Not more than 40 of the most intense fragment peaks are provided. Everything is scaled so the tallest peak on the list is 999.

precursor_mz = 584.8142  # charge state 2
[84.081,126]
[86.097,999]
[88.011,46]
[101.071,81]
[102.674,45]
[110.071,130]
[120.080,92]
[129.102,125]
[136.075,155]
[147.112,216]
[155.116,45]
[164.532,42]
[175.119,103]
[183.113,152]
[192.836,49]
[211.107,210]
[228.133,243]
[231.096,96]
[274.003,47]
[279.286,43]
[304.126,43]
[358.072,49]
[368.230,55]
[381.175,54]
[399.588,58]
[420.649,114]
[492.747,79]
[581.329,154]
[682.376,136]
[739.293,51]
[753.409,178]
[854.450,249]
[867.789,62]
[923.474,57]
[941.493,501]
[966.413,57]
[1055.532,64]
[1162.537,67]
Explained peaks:
- 147.11: y1
- 581.33: y5
- 682.38: y6
- 753.41: y7
- 854.45: y8
- 941.49: y9
- 1055.53: y10
- 228.13: b2
- 129.10: y1-H2O
- 923.47: y9-H2O
- 211.11: b2-NH3
- 84.08: immonium K-NH3
- 86.10: immonium L/I
- 136.08: immonium Y
Peptide call: LNSTATGTYIK
ID confidence: near certain
Modifications: none | Molecular formula: C51H85N13O18 | Monoisotopic mass: 1167.6136 Da | Intensity explained: 67% | Bonds covered: 7 of 10

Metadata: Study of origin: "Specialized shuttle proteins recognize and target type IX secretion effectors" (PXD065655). The analysed material came from Flavobacterium johnsoniae. Enzyme used for proteolysis: trypsin. The mass spectrometer used for acquisition was Q Exactive Plus. Peaks come from MaxQuant's processed lists, in which most multiply charged fragments are given as 1+.